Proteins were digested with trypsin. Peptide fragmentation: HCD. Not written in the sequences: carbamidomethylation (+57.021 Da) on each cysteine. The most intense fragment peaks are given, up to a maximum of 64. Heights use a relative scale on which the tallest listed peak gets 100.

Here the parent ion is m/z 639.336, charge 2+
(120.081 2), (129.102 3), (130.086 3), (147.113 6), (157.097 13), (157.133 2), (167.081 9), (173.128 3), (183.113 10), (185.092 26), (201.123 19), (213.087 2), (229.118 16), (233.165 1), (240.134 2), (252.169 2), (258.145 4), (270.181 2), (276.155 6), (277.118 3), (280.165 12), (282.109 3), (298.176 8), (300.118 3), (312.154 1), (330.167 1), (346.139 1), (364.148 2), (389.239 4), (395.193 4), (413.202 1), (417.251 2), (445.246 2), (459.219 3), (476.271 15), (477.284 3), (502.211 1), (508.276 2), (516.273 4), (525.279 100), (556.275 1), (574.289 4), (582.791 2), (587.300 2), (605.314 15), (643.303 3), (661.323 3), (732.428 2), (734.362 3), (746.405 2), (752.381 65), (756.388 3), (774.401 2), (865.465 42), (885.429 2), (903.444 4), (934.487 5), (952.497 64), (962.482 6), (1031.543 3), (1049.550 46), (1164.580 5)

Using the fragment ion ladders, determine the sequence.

With a charge of 2+, the precursor at m/z 639.336 amounts to 1276.657 Da as a neutral molecule.

y ions in order from the C-terminus, measured from water plus a proton (19.018):
y1 147.113: +128.095 = K
y2 276.155: +129.042 = perhaps E
y3 389.239: +113.084 = L/I
y4 476.271: +87.032 = S
y5 605.314: +129.043 = E
y6 752.381: +147.067 = F
y7 865.465: +113.084 = L/I
y8 952.497: +87.032 = S
y9 1049.550: +97.053 = P
y10 1164.580: +115.030 = D
Step from the final y ion to the whole peptide (MH+): 113.08 = L/I

b-ion ladder, read starting at the N-terminus, from a single proton (1.007):
b2 229.118: +228.111 = perhaps D + L/I, or E + V, or M + P (order unknown)
b4 413.202: +184.084 = perhaps P + S (order unknown)

What the steps support is LDPSLFESL[129.042 Da]K; they leave the rest open. L = Leu or Ile.

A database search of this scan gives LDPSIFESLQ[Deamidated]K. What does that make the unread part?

- Q[Deamidated]: calculated 129.043, observed 129.042
Calculated mass 1276.655 Da; observed 1276.657 Da.

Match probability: 99%
Annotated peaks: 147.11 (y1); 276.16 (y2); 389.24 (y3); 476.27 (y4); 605.31 (y5); 752.38 (y6); 865.47 (y7); 952.50 (y8); 1049.55 (y9); 525.28 (y9++); 1164.58 (y10); 582.79 (y10++); 229.12 (b2); 413.20 (b4); 129.10 (y1-H2O); 130.09 (y1-NH3); 258.15 (y2-H2O); 587.30 (y5-H2O); 934.49 (y8-H2O); 1031.54 (y9-H2O); 516.27 (y9-H2O++); 395.19 (b4-H2O); 508.28 (b5-H2O); 201.12 (a2); 298.18 (a3); 157.10 (internal PS-CO); 167.08 (internal PS-H2O); 185.09 (internal PS); 213.09 (internal DP); 277.12 (internal FE); 282.11 (internal DPS-H2O); 300.12 (internal DPS); 312.15 (internal ESL-H2O); 330.17 (internal ESL); 346.14 (internal FES-H2O); 364.15 (internal FES); 445.25 (internal PSIF); 574.29 (internal PSIFE); 661.32 (internal PSIFES); 120.08 (F immonium)